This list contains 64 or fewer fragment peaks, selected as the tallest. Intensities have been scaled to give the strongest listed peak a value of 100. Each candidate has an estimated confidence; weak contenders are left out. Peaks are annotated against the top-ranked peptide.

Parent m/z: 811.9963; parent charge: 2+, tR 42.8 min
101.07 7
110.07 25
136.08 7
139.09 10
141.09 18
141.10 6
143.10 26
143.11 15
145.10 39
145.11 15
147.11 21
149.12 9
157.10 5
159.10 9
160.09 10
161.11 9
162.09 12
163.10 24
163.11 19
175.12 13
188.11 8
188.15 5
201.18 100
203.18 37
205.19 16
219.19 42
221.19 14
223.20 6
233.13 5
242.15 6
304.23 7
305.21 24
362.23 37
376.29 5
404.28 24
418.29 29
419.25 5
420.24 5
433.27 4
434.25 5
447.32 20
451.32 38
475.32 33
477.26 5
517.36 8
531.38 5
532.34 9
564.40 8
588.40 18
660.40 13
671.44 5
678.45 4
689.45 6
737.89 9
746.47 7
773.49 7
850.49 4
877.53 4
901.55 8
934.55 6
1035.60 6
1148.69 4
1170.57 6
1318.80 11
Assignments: y1 +K(itraq8) = 451.32; y2 +L = 564.40; y5 +PSQ(deam) = 877.53; y6 +G = 934.55; y7 +T = 1035.60; y8 +L = 1148.69; b1 +(itraq8)-G = 362.23; b2 +L = 475.32; b3 +L = 588.40; b4 +T = 689.45; b5 +G = 746.47; b4-H2O = 671.44; a2 = 447.32; tag ion = 305.21
Interpretation: (itraq8)-GLLTGPSQ(deam)LK(itraq8) (95%)
Calculated monoisotopic mass: 1621.9864 Da; Mass error: -5.2 ppm; Explained intensity: 23%; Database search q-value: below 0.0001; Observed mass: 1621.978 Da; Stretches of unproven order: P6-Q8

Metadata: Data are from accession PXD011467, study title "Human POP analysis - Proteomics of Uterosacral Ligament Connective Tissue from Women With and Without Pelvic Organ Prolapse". The sample comes from Homo sapiens. Conditions of this sample: material: uterosacral ligament connective tissue. Protease used: trypsin. The experiment used Q Exactive as its mass spectrometer.